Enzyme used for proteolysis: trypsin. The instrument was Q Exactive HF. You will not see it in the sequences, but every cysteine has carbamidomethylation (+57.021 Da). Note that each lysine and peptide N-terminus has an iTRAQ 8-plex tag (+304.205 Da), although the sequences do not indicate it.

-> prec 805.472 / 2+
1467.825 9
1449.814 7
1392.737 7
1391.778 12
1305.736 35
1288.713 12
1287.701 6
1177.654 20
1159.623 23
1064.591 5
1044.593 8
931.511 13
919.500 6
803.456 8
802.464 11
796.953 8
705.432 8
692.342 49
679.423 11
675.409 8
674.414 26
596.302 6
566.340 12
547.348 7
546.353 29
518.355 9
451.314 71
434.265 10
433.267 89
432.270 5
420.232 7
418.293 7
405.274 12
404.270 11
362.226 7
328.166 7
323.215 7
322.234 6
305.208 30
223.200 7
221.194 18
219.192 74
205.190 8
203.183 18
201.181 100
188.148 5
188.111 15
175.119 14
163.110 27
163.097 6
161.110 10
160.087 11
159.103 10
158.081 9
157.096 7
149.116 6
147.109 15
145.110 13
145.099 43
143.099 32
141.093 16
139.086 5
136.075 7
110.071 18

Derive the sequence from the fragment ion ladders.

Converting the precursor at m/z 805.472 (2+) to neutral mass gives 1608.929 Da.

y-ion ladder, read starting at the C-terminus, from H2O plus a proton (19.018):
y1 451.314: +432.296 = K(+304.21)
y2 566.340: +115.026 = D
y3 679.423: +113.083 = L/I
y 1064.591: +385.168 = an unread stretch
Interval from the last y ion to the full peptide (MH+): 545.35 = a gap consistent with L/I + Q, after taking off the terminal +304.21

b series, N-terminal end first, starting from the mass of a proton (1.007):
b1 433.267: +432.260 = Q with the terminal +304.21
b2 546.353: +113.086 = L/I
b3 674.414: +128.061 = Q
b4 802.464: +128.050 = Q
b5 931.511: +129.047 = E
b6 1044.593: +113.082 = L/I
b7 1159.623: +115.030 = D
Between the last b ion and the whole peptide (MH+ - H2O): 432.30 = K(+304.21)

Spectrum assigned to QLQQELDK (calc. 1608.930 Da). The steps do not tell L from I, so the letters chosen there are not shown by the ladders.

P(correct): 99%
Identified fragments: y1 at 451.314 | y2 at 566.340 | y3 at 679.423 | y6 at 1064.591 | y7 at 1177.654 | b1 at 433.267 | b2 at 546.353 | b3 at 674.414 | b4 at 802.464 | b5 at 931.511 | b6 at 1044.593 | b7 at 1159.623 | y5-NH3 at 919.500 | a1 at 405.274 | a2 at 518.355 | prec-NH3²⁺ at 796.953 | cleaved tag at 305.208